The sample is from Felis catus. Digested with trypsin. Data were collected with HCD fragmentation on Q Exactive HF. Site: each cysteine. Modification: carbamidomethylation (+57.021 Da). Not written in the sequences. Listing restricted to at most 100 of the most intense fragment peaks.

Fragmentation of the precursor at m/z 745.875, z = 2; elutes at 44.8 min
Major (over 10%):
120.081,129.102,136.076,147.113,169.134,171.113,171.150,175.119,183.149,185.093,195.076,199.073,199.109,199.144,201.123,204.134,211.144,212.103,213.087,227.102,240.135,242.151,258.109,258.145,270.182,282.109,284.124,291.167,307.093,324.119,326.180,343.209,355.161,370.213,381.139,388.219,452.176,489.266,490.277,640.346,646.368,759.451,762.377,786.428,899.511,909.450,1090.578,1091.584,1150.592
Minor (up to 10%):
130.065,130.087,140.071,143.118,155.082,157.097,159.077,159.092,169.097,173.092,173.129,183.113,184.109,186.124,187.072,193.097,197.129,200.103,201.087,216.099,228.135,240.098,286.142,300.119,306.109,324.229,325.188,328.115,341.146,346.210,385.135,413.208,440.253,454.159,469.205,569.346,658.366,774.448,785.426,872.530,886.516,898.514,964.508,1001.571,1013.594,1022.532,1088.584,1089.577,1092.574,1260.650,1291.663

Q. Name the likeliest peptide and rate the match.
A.
* NPEGALFSWTPSGK (almost certain, 99%)

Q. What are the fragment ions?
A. 147.113 (y(1)); 204.134 (y(2)); 291.167 (y(3)); 388.219 (y(4)); 489.266 (y(5)); 762.377 (y(7)); 909.450 (y(8)); 1022.532 (y(9)); 1150.592 (y(11)); 212.103 (b(2)); 341.146 (b(3)); 469.205 (b(5)); 129.102 (y(1)-H2O); 130.087 (y(1)-NH3); 186.124 (y(2)-H2O); 370.213 (y(4)-H2O); 195.076 (b(2)-NH3); 324.119 (b(3)-NH3); 381.139 (b(4)-NH3); 452.176 (b(5)-NH3); 184.109 (a(2)); 240.098 (internal EGA-H2O); 242.151 (internal GAL); 258.109 (internal EGA); 284.124 (internal PEG); 286.142 (internal TPS); 355.161 (internal PEGA); 120.081 (immonium F); 159.092 (immonium W)

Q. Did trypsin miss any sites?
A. No, none.

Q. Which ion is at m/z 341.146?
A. At m/z 341.146: b(3), corresponding to the first 3 residues (NPE), charge 1+.

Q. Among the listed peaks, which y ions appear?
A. y1, y2, y3, y4, y5, y7, y8, y9 and y11.

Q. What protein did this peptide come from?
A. IgA constant region (A0A291NGR8), residues 185 to 198; it is shared, with other genes numbering 10.